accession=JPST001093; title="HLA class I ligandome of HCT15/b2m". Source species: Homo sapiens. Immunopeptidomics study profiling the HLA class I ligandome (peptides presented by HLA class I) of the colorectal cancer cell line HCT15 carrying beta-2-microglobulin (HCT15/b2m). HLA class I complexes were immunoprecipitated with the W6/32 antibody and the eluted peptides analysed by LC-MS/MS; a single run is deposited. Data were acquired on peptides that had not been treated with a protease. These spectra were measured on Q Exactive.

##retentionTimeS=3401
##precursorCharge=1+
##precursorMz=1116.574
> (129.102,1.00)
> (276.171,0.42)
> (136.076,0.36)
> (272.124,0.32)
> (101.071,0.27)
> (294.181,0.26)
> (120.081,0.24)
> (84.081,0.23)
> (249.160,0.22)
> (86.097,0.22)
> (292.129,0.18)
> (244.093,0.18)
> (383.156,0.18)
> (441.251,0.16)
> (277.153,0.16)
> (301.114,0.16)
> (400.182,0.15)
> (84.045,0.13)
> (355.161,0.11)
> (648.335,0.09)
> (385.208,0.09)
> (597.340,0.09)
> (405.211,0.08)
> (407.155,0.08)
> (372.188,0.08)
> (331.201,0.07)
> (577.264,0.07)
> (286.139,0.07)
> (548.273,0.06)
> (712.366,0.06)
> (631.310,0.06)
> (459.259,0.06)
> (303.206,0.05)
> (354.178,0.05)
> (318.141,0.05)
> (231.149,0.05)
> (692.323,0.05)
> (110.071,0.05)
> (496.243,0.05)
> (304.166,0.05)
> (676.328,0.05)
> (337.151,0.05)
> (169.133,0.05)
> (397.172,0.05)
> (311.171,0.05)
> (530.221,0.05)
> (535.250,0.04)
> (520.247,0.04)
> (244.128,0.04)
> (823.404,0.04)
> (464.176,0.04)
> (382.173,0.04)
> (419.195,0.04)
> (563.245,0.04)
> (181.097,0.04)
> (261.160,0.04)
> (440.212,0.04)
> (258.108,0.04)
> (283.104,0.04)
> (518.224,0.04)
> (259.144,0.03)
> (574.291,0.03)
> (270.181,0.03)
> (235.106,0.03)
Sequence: LYQDGVFKF
Posterior probability: 99%
Elemental formula: C55H77N11O14
Calculated mass: 1115.5651 Da
Bonds covered: 6 of 8
Precursor neutral mass: 1115.567 Da
Stretches of unproven order: L1-Y2, K8-F9
Peaks accounted for:
m/z 84.045: immonium Q-17
m/z 84.081: immonium K-17
m/z 86.097: immonium L/I
m/z 101.071: immonium Q
m/z 120.081: immonium F
m/z 136.076: immonium Y
m/z 249.160: a2
m/z 272.124: int DGV
m/z 276.171: y2-18
m/z 277.153: b2
m/z 294.181: y2
m/z 301.114: int QDG
m/z 304.166: int GVF
m/z 400.182: int QDGV
m/z 405.211: b3
m/z 407.155: int YQD
m/z 419.195: int DGVF
m/z 441.251: y3
m/z 464.176: int YQDG
m/z 520.247: b4
m/z 577.264: b5
m/z 597.340: y5
m/z 648.335: a6
m/z 676.328: b6
m/z 712.366: y6
m/z 823.404: b7